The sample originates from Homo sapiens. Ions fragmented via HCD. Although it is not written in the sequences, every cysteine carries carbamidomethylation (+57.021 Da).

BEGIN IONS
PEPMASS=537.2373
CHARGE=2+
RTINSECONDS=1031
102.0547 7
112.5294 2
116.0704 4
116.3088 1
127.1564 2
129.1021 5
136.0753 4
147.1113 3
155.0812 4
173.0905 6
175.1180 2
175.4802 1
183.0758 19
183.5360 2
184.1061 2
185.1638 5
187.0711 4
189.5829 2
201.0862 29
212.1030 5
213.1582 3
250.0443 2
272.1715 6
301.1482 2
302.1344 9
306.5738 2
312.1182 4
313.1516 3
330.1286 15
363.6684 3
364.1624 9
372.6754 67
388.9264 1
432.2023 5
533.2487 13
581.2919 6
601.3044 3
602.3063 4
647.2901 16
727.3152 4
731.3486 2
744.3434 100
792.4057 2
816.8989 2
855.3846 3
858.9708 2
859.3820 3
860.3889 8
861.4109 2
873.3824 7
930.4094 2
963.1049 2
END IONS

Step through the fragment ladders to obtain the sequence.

A neutral mass of 1072.460 Da follows from the precursor at m/z 537.2373 with charge 2+.

y-ion ladder, read starting at the C-terminus, from H2O plus a proton (19.018):
y1 175.1180: +156.1002 = R
y2 272.1715: +97.0535 = P
y3 432.2023: +160.0308 = C(+57.02)
y4 533.2487: +101.0464 = T
y5 647.2901: +114.0414 = N
y6 744.3434: +97.0533 = P
y7 873.3824: +129.0390 = E
y8 930.4094: +57.0270 = G
Remaining mass between the last y ion and MH+: 143.06 = T with the terminal +42.01

b ladder, starting at 1.007 for a proton, read from the N-terminus:
b2 201.0862: +200.0789 = tentatively A + E, order unknown
b3 330.1286: +129.0424 = E

Peptide match (+42.01)-TGEPNTCPR; calc. mass 1072.461 Da.

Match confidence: 99%
Identified fragments: 175.1180 (y1) | 272.1715 (y2) | 432.2023 (y3) | 533.2487 (y4) | 647.2901 (y5) | 744.3434 (y6) | 372.6754 (y6^2+) | 873.3824 (y7) | 930.4094 (y8) | 201.0862 (b2) | 330.1286 (b3) | 727.3152 (y6-NH3) | 363.6684 (y6-H2O^2+) | 364.1624 (y6-NH3^2+) | 183.0758 (b2-H2O) | 312.1182 (b3-H2O) | 116.0704 (a1) | 173.0905 (a2) | 302.1344 (a3) | 184.1061 (internal PN-CO) | 187.0711 (internal GE) | 212.1030 (internal PN) | 313.1516 (internal PNT) | 102.0547 (E immonium)